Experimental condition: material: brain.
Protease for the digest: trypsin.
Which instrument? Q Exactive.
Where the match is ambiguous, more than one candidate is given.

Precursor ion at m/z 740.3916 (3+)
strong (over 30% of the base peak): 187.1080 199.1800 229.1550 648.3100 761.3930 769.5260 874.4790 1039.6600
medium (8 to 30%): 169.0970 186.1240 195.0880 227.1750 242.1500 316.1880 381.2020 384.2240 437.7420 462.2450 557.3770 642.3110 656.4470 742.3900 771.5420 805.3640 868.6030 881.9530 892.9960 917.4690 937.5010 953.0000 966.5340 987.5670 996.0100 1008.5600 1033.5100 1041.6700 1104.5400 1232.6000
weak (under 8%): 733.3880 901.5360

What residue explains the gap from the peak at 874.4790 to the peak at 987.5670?
The observed gap, 113.0880, agrees with the residue mass of leucine or isoleucine (L/I), 113.0841.

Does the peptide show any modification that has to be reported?
Negative.

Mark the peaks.
y2 229.16
b9 874.48
b8 761.39
internal-LL-CO 199.18
b7 648.31
b10 987.57
internal-LL 227.18
y3 316.19
b8++ 381.20
y9 1033.51
internal-PA 169.10
b5 462.25
b19++ 996.01
y10 1104.54
b9++ 437.74
b2 195.09
internal-LQ 242.15
y7 742.39
y11 1232.60

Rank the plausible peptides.
HGPAVADLLLQAYQFHAASPL, probability 99%